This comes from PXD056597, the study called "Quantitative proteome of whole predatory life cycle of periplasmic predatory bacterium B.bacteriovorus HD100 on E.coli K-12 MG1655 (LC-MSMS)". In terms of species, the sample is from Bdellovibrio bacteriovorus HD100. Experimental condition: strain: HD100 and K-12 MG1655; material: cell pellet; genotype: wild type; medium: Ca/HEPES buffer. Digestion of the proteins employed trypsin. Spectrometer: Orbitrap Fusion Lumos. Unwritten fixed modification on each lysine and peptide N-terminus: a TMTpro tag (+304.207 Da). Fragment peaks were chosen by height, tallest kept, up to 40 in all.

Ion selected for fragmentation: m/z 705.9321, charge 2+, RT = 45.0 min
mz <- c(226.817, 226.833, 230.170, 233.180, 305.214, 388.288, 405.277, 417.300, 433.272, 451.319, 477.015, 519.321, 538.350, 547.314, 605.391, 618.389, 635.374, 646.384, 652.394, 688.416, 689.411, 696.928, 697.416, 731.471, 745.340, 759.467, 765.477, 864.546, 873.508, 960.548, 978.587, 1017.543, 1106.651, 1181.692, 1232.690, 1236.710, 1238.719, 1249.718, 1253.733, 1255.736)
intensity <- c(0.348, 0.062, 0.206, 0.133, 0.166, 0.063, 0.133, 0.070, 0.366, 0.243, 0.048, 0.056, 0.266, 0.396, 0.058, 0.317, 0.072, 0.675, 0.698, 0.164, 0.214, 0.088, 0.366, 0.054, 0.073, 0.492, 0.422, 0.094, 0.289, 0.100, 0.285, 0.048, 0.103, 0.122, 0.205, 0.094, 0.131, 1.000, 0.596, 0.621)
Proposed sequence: QNVINSK
How sure: uncertain, 50%
Alternative assignments: QNVLNSK, uncertain, 50%
I/L variants: identical fragment masses.
Observed mass: 1409.850 Da
Peak labels (first sequence): 305.214 [whole tag] | 405.277 [a1] | 433.272 [b1] | 451.319 [y1] | 519.321 [a2] | 538.350 [y2] | 547.314 [b2] | 618.389 [a3] | 635.374 [y3-NH3] | 646.384 [b3] | 652.394 [y3] | 696.928 [parent-H2O^2+] | 697.416 [parent-NH3^2+] | 731.471 [a4] | 759.467 [b4] | 765.477 [y4] | 864.546 [y5] | 873.508 [b5] | 960.548 [b6] | 978.587 [y6]